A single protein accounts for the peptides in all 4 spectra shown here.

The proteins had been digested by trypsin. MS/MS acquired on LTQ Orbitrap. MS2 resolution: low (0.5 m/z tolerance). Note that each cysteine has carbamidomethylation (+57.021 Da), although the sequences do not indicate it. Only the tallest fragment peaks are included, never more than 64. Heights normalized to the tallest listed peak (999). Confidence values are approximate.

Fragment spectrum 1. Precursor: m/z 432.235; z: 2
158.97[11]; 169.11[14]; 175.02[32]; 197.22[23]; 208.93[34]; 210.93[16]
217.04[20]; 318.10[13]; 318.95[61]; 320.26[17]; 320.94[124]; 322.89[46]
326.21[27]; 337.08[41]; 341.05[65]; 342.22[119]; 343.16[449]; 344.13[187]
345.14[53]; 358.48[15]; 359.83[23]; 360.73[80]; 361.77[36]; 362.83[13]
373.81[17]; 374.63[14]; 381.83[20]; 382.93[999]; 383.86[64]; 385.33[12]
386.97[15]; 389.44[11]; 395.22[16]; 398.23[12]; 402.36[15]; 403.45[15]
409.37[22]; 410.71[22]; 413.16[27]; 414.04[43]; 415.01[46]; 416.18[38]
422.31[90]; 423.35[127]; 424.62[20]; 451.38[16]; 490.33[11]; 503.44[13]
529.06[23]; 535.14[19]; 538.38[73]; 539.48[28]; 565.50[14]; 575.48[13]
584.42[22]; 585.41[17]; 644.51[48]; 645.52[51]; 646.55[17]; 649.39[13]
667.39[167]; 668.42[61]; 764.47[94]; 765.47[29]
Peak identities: 175.02 [y1], 538.38 [y4], 667.39 [y5], 764.47 [y6], 382.93 [y6^2], 197.22 [b2], 326.21 [b3], 413.16 [b4], 423.35 [precursor-H2O^2], 539.48 [y4 isotope], 668.42 [y5 isotope], 765.47 [y6 isotope]
Best hit: VPESYLR - high, 95%

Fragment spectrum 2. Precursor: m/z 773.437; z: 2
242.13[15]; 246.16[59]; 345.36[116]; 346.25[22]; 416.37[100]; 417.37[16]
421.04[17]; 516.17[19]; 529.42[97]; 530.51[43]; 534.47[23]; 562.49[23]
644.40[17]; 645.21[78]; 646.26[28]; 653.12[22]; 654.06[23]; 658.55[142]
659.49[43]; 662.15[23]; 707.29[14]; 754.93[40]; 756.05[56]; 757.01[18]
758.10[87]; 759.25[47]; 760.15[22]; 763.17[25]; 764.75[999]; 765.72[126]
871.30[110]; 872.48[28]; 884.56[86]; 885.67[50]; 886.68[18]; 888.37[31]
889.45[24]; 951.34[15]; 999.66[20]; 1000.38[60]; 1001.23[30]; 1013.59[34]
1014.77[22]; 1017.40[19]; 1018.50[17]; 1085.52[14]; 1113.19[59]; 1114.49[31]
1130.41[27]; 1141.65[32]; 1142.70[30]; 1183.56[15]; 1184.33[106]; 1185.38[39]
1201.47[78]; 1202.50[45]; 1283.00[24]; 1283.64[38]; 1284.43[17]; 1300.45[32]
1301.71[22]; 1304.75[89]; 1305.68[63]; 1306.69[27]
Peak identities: 246.16 [y2], 345.36 [y3], 416.37 [y4], 529.42 [y5], 658.55 [y6], 884.56 [y8], 1013.59 [y9], 1141.65 [y10], 1304.75 [y11], 653.12 [y11^2], 888.37 [b7], 645.21 [b5-NH3], 999.66 [b8-H2O], 1283.64 [b11-NH3], 764.75 [precursor-H2O^2], 417.37 [y4 isotope], 530.51 [y5 isotope], 646.26 [b5-NH3 isotope], 659.49 [y6 isotope], 885.67 [y8 isotope], 1014.77 [y9 isotope], 1305.68 [y11 isotope]
Best hit: QIYQEIIELAVAR - very high, 99%

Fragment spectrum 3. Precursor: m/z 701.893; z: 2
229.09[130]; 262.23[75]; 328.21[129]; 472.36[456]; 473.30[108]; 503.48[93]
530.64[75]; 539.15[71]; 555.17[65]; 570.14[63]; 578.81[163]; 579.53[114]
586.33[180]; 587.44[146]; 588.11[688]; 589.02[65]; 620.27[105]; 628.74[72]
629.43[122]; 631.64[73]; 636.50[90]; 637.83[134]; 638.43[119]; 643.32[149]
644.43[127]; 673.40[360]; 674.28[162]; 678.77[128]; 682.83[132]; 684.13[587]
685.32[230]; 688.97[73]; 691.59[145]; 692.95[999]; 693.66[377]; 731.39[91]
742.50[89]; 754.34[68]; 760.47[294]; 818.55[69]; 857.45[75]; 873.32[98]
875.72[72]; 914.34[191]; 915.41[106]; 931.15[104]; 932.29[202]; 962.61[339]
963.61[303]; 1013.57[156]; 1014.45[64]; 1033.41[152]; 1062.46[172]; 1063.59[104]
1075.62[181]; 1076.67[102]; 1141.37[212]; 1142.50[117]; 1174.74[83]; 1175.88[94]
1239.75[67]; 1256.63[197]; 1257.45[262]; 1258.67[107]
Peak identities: 262.23 [y2], 503.48 [y4], 760.47 [y6], 962.61 [y8], 1075.62 [y9], 1174.74 [y10], 588.11 [y10^2], 229.09 [b2], 328.21 [b3], 643.32 [b6], 1013.57 [b9], 1256.63 [b11], 742.50 [y6-H2O], 857.45 [y7-H2O], 754.34 [b7-H2O], 1239.75 [b11-NH3], 692.95 [precursor-H2O^2], 1014.45 [b9 isotope], 1076.67 [y9 isotope]
Best hit: VEVLSDEKLKDK - very high, 99%

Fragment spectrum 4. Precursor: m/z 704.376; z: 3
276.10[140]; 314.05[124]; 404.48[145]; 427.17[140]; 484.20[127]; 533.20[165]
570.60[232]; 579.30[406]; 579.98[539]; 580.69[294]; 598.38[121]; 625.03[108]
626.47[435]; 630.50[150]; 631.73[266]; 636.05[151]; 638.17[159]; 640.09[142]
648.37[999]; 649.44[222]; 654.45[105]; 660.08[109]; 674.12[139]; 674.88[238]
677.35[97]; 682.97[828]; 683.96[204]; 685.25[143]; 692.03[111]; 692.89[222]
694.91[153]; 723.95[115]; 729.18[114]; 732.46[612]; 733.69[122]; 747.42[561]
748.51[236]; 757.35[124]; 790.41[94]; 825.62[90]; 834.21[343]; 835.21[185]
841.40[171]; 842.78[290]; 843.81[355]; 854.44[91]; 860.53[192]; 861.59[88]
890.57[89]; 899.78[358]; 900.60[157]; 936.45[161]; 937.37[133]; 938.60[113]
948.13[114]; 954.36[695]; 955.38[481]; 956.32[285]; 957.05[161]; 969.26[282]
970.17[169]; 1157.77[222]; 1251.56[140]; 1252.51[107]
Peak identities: 276.10 [y2], 533.20 [y4], 648.37 [y5], 747.42 [y6], 860.53 [y7], 1157.77 [y10], 579.30 [y10^2], 636.05 [y11^2], 729.18 [y12^2], 757.35 [y13^2], 899.78 [y16^2], 598.38 [b6], 626.47 [b12^2], 682.97 [b13^2], 732.46 [b14^2], 854.44 [b16^2], 969.26 [b18^2], 674.12 [b13-H2O^2], 649.44 [y5 isotope], 748.51 [y6 isotope], 861.59 [y7 isotope]
Best hit: SIILGNGWIPEALVDEQTR - very high, 99%

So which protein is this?
NAD-specific glutamate dehydrogenase (LEL_02317, A0A168I6L0, Akanthomyces lecanii).

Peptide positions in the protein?
SIILGNGWIPEALVDEQTR (81-99), QIYQEIIELAVAR (252-264), VEVLSDEKLKDK (473-484), VPESYLR (1020-1026).

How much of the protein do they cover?
The coverage comes to 51 of 1081 residues, or 5%.